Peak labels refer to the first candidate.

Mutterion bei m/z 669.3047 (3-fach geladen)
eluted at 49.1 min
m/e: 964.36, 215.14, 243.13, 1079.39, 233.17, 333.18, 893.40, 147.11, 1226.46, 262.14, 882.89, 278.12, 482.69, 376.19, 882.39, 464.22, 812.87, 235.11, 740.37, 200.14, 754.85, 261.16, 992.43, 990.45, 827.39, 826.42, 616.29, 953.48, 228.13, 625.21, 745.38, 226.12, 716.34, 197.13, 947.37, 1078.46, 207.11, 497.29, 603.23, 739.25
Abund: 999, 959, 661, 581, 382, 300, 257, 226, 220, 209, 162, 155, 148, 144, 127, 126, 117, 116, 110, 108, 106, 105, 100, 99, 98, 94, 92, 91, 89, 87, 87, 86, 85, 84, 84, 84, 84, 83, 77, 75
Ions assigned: y1 +K 147.11 | y2 +D 262.14 | y3 +A 333.18 | y14^2+ 882.39 | b2 +LE 243.13 | b12-H2O^2+ 754.85 | a2 215.14 | y14^2+ isotope 882.89
Hits:
- LEYNYNSH(+15.99)NVYIM(+15.99)ADK [0.35]
Measured neutral mass: 2004.892 Da

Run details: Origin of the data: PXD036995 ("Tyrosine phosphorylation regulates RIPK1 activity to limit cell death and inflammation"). Source organism: Homo sapiens. Experimental condition: strain: HEK293T; material: cells; genotype: overexpression of Flag-tagged human RIPK1; treatment: anti-Flag pull-down of Flag-RIPK1; extract: anti-Flag immunoprecipitate, in-gel tryptic digest. The enzyme used for digestion was trypsin. Instrument = Orbitrap Fusion; fragmentation = HCD.